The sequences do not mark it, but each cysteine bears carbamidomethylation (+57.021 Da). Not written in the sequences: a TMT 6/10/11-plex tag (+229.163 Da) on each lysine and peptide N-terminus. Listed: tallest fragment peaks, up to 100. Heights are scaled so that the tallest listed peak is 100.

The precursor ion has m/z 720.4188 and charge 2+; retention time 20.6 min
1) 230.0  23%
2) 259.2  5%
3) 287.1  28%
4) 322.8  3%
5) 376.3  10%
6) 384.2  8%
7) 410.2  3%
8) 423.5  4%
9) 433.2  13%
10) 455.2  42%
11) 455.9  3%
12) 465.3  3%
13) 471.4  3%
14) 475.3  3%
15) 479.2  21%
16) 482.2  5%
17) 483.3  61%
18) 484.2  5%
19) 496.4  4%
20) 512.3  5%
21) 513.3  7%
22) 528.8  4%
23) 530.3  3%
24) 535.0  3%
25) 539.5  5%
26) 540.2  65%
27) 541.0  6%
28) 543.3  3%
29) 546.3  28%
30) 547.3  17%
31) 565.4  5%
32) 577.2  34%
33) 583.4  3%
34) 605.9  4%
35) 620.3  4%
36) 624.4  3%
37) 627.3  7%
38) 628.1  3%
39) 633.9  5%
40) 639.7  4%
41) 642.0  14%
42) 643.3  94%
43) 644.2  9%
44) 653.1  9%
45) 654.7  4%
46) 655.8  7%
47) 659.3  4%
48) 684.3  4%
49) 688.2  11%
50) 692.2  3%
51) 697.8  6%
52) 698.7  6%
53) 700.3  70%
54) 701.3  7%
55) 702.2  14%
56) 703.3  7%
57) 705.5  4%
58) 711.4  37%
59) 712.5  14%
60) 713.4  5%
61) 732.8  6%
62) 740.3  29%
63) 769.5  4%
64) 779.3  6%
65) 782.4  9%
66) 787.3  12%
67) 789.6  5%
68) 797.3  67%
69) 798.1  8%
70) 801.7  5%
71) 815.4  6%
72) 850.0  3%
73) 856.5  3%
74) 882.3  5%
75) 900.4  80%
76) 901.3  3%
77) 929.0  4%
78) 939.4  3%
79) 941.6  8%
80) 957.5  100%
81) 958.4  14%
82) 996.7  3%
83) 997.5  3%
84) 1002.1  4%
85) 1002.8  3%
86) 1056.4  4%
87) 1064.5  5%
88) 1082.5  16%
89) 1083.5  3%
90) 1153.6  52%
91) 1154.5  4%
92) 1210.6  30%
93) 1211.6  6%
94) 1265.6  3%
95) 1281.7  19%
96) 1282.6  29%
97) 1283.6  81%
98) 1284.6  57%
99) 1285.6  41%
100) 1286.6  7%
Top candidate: GPVGP(+15.99)SGPP(+15.99)GK 45%; or GPVGP(+15.99)SGP(+15.99)PGK 30%
The doubt is over which residue is modified.
Marked peaks for the leading candidate:
a1: 259.2
b1: 287.1
y1: 376.3
b2: 384.2
y2: 433.2
a3: 455.2
y8^2+: 479.2
b3: 483.3
b3 iso1: 484.2
a4: 512.3
b4: 540.2
b4 iso1: 541.0
y3: 546.3
y10^2+: 577.2
y4: 643.3
y4 iso1: 644.2
y5: 700.3
y5 iso1: 701.3
prec-18^2+: 711.4
b6: 740.3
b7-18: 779.3
y6: 787.3
b7: 797.3
y7-18: 882.3
y7: 900.4
y7 iso1: 901.3
y8-18: 939.4
y8: 957.5
y8 iso1: 958.4
y9: 1056.4
b10: 1064.5
y10: 1153.6
y10 iso1: 1154.5

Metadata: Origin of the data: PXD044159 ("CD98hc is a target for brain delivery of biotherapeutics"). Derived from Homo sapiens. Protease: trypsin. Instrument: Orbitrap Fusion, CID. Fragment tolerance: 0.5 m/z.